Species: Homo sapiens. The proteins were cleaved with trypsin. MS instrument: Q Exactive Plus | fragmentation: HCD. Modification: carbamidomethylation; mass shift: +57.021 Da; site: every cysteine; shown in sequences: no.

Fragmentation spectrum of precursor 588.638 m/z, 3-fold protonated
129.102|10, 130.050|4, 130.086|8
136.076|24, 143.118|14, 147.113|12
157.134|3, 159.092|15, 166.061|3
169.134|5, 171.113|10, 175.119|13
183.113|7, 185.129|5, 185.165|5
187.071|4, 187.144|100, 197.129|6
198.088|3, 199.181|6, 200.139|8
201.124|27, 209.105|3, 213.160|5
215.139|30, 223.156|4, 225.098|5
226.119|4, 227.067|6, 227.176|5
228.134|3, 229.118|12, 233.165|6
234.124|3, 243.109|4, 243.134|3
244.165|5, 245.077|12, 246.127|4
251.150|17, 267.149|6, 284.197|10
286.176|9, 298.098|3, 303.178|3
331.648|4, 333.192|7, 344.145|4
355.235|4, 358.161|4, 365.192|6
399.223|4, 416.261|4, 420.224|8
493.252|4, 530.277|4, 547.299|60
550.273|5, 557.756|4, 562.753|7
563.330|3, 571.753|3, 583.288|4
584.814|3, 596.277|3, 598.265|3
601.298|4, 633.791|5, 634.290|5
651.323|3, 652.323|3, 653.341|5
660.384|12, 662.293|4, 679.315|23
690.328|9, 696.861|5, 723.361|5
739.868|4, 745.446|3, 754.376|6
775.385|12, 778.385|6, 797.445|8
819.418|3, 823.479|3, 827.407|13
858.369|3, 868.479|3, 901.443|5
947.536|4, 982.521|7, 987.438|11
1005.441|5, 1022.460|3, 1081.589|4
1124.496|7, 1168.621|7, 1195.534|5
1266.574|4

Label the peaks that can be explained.
| m/z | ion |
|---|---|
| 147.113 | y1+ |
| 333.192 | y2+ |
| 420.224 | y3+ |
| 583.288 | y4+ |
| 827.407 | y6+ |
| 987.438 | y7+ |
| 1124.496 | y8+ |
| 562.753 | y8++ |
| 1195.534 | y9+ |
| 1266.574 | y10+ |
| 633.791 | y10++ |
| 690.328 | y11++ |
| 739.868 | y12++ |
| 775.385 | y13++ |
| 215.139 | b2+ |
| 286.176 | b3+ |
| 129.102 | y1-H2O+ |
| 130.086 | y1-NH3+ |
| 197.129 | b2-H2O+ |
| 187.144 | a2+ |
| 284.197 | internal LAV |
| 355.235 | internal AVLA |
| 136.076 | Y immonium |
| 159.092 | W immonium |
| 634.290 | y10++ iso1 |

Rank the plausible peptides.
TLAVLAAHCPFYSWK
Confidence: 99%
Other candidates: none

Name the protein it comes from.
von Willebrand factor A domain-containing protein 2 (VWA2, Q5GFL6), residues 266 to 280.

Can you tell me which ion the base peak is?
The peak at m/z 187.144 is the ion a2+, which here means the first 2 residues (TL), charge 1+, minus CO.

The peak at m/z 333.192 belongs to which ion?
The m/z 333.192 peak is y2+, meaning the last 2 residues (WK), charge 1+.

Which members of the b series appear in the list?
b2 and b3.